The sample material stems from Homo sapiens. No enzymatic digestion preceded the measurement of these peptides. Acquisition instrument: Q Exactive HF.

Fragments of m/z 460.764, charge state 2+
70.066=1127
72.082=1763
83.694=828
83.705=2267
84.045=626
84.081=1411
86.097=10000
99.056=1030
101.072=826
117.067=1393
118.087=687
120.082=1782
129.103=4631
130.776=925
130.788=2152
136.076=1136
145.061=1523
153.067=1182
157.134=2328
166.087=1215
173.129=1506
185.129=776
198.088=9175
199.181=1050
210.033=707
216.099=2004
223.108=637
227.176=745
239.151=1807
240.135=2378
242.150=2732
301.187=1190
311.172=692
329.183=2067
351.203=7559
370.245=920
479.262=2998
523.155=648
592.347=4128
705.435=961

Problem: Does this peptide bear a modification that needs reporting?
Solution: No, none to report.

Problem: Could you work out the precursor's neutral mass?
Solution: The calculation (m/z − 1.00728) × 2 returns 919.513 Da.

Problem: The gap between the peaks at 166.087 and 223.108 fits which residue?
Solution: They sit 57.021 apart, and that matches glycine (G) (residue mass 57.021).

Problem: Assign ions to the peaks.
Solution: 166.087 y1 +F, 223.108 y2 +G, 351.203 y3 +K, 479.262 y4 +Q, 240.135 y4 2+, 592.347 y5 +I, 705.435 y6 +L, 145.061 b2 +GS, 216.099 b3 +A, 329.183 b4 +L, 198.088 b3-H2O, 311.172 b4-H2O, 117.067 a2, 301.187 a4, 157.134 int AL-CO, 185.129 int AL, 199.181 int LI-CO, 227.176 int LI, 242.150 int IQ, 370.245 int IQK, 84.045 Q-NH3 immonium, 84.081 K-NH3 immonium, 86.097 L/I immonium, 101.072 Q immonium, 120.082 F immonium

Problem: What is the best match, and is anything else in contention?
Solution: GSALIQKGF
Posterior probability: 0.99
Competing matches: none in contention